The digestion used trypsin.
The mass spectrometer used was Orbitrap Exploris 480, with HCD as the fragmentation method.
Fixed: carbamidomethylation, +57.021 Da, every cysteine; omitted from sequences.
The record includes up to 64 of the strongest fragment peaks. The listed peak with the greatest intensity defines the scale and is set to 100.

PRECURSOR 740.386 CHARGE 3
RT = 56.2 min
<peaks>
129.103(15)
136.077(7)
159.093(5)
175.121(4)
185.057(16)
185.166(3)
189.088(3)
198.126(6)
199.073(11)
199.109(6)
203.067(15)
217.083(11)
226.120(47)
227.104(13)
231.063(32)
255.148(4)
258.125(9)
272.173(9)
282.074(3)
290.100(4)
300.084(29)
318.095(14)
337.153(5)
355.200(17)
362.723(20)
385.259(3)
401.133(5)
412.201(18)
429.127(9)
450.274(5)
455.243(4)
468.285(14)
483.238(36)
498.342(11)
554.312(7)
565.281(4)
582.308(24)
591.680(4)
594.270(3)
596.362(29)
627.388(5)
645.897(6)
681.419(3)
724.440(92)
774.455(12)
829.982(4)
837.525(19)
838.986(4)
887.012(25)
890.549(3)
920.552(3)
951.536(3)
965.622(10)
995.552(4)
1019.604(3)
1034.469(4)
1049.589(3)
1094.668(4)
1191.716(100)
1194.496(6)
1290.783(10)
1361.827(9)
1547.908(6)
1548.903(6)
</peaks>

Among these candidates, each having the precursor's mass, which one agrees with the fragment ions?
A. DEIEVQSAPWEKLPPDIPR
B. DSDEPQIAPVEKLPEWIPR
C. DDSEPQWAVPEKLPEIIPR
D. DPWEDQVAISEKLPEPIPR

C (DDSEPQWAVPEKLPEIIPR). Counting the matched b and y ions gives 4 for A, 9 for B, 22 for C and 3 for D.

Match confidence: 0.99
Peak assignments: y10 = 1191.72, y6 = 724.44, PQ internal = 226.12, PQWA internal = 483.24, b2 = 231.06, b3-H2O = 300.08, y10²⁺ = 596.36, y15²⁺ = 887.01, PQWAV internal = 582.31, y6²⁺ = 362.72, y7 = 837.53, PQW internal = 412.20, PEK internal = 355.20, a2 = 203.07, PEKL internal = 468.29, b3 = 318.10, EP internal = 227.10, y13²⁺ = 774.46, SE-H2O internal = 199.07, y4 = 498.34, SE internal = 217.08, y11 = 1290.78, y8 = 965.62, WA internal = 258.13, y12 = 1361.83, b4-H2O = 429.13, y2 = 272.17, y11²⁺ = 645.90, PQ-CO internal = 198.13, y13 isotope = 1548.90, y13 = 1547.91, EP-CO internal = 199.11, Imm-W = 159.09, y5 = 627.39, y1 = 175.12, y2-NH3 = 255.15, a3 = 290.10, y9 = 1094.67, y12²⁺ = 681.42, y3 = 385.26, SE-CO internal = 189.09, y16²⁺ = 951.54